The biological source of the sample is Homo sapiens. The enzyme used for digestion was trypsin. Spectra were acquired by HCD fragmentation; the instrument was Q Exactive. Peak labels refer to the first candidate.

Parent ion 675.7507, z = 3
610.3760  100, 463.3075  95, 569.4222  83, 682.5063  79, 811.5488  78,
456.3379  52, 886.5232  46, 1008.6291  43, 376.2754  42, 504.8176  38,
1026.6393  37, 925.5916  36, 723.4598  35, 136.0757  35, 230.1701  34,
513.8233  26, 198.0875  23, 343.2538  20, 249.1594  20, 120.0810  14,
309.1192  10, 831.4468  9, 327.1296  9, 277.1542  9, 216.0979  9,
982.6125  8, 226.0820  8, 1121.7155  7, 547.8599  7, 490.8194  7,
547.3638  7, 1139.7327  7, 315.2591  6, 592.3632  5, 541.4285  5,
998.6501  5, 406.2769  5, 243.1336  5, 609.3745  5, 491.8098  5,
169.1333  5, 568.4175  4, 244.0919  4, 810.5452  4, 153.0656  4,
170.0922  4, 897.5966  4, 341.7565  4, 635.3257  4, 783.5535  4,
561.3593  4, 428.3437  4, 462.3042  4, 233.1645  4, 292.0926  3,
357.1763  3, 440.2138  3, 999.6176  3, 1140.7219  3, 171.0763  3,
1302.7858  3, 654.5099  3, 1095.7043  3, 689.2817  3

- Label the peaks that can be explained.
  376.2754 y1+, 463.3075 y2+, 610.3760 y3+, 723.4598 y4+, 886.5232 y5+, 343.2538 b1+, 456.3379 b2+, 569.4222 b3+, 682.5063 b4+, 811.5488 b5+, 925.5916 b6+, 1026.6393 b7+, 1139.7327 b8+, 1302.7858 b9+, 592.3632 y3-H2O+, 1008.6291 b7-H2O+, 1121.7155 b8-H2O+, 315.2591 a1+, 428.3437 a2+, 541.4285 a3+, 654.5099 a4+, 783.5535 a5+, 897.5966 a6+, 998.6501 a7+, 198.0875 int. NT-H2O, 216.0979 int. NT, 226.0820 int. EN-H2O, 243.1336 int. LE, 244.0919 int. EN, 249.1594 int. IY-CO, 277.1542 int. IY, 357.1763 int. LEN, 120.0810 imm F, 136.0757 imm Y, 230.1701 tag ion

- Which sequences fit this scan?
  1. (tmt)-LIILENTIYLFSK(tmt) (99%)